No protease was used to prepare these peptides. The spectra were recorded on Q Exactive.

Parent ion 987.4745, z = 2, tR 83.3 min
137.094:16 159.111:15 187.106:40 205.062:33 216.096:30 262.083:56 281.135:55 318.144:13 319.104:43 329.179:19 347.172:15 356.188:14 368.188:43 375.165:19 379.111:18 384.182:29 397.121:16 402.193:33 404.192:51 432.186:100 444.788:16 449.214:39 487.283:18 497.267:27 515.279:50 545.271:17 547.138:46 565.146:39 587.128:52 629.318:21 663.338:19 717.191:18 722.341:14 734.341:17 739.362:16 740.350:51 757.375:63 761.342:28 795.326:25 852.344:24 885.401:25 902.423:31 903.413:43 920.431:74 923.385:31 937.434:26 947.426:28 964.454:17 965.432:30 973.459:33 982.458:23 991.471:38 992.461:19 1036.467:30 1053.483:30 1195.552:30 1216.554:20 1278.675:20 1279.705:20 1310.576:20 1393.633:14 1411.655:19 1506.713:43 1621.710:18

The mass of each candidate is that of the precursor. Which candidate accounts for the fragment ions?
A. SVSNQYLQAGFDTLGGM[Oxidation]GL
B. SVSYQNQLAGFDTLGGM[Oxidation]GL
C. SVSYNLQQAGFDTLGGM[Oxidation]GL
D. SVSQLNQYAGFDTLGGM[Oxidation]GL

Which one? D, SVSQLNQYAGFDTLGGM[Oxidation]GL. Counting the matched b and y ions gives 6 for A, 6 for B, 6 for C and 10 for D.

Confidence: 90%
Peaks accounted for: 920.431 (b8), 757.375 (b7), 262.083 (internal-GGM[Oxidation]), 740.350 (b7-NH3), 515.279 (b5), 1506.713 (b14-H2O), 903.413 (b8-NH3), 319.104 (internal-GGM[Oxidation]G), 187.106 (b2), 991.471 (b9), 205.062 (internal-GM[Oxidation]), 402.193 (b4), 973.459 (b9-H2O), 902.423 (b8-H2O), 965.432 (y10-H2O), 1036.467 (y11-H2O), 216.096 (internal-SQ), 1195.552 (b11), 384.182 (b4-H2O), 761.342 (y8-H2O), 497.267 (b5-H2O), 629.318 (b6), 1310.576 (b12), 1411.655 (b13), 329.179 (y4-CH4SO), 375.165 (y4-H2O), 1621.710 (b16-NH3), 487.283 (a5), 739.362 (b7-H2O), 159.111 (a2), 1393.633 (b13-H2O), 356.188 (internal-QLN), 318.144 (y3-H2O)